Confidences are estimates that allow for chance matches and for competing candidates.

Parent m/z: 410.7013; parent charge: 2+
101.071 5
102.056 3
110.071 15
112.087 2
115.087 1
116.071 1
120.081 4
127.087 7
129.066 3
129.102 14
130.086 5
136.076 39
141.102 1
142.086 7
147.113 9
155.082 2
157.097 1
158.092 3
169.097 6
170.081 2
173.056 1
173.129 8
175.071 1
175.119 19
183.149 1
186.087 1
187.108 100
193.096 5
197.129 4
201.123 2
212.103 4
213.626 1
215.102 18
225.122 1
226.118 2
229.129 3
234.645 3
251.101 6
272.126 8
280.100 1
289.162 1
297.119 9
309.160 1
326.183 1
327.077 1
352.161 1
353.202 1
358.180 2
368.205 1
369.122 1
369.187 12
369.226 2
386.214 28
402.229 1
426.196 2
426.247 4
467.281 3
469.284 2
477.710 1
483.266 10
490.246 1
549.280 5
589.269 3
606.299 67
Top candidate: DVGYPNR
Match probability: 0.99
Runners-up: none
Calculated mass: 819.3875 Da
Precursor error: +0.6 ppm
Bond coverage: 5 of 6
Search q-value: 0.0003
Protein: IQ motif and SEC7 domain-containing protein 2 (Iqsec2, Q5DU25)
Observed mass: 819.388 Da
Residues whose order the peaks leave open: D1-V2
Matched peaks: 112.087 [immonium R-NH3], 129.102 [int VG-CO], 136.076 [immonium Y], 157.097 [int VG], 158.092 [y1-NH3+], 175.119 [y1+], 187.108 [a2+], 212.103 [int PN], 215.102 [b2+], 272.126 [b3+], 289.162 [y2+], 368.205 [y3-H2O+], 369.187 [y3-NH3+], 386.214 [y3+], 549.280 [y4+], 589.269 [y5-NH3+], 606.299 [y5+]

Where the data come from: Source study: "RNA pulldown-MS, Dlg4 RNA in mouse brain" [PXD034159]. Sample: Mus musculus. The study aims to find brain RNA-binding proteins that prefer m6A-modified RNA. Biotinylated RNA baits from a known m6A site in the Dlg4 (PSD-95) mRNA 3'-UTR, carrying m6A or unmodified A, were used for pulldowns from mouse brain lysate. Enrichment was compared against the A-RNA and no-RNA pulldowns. Experimental condition: material: brain lysate; extract: RNA pulldown eluate (biotin elution). Peptides were produced with trypsin as the protease. Instrument: Q Exactive HF.